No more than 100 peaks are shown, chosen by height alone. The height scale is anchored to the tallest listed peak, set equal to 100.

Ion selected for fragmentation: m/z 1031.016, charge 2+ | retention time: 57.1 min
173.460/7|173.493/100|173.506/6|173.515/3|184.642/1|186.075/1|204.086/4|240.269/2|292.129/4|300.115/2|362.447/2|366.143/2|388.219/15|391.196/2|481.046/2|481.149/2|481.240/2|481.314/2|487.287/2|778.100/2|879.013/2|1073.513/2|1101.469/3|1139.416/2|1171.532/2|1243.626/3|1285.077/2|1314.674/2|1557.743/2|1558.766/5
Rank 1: GYAVLGGEAGSQEVQQVPGSK [high, 90%]
Elemental formula: C88H141N25O32 | Theoretical neutral mass: 2060.0174 Da | Bond coverage: 7 of 20 | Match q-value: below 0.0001 | Precursor neutral mass: 2060.017 Da
Matched peaks: 292.129 -> b3; 388.219 -> y4; 391.196 -> b4; 487.287 -> y5; 1243.626 -> y12; 1314.674 -> y13; 1557.743 -> y16

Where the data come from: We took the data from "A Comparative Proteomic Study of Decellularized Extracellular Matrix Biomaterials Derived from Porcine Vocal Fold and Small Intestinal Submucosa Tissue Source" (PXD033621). Sample source (organism): Sus scrofa. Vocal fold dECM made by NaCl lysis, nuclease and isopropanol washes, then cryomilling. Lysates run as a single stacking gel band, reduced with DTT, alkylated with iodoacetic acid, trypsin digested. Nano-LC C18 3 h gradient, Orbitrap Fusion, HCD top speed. Experimental condition: material: vocal fold; treatment: decellularized. The proteins underwent trypsin digestion. These spectra were measured on Orbitrap Fusion.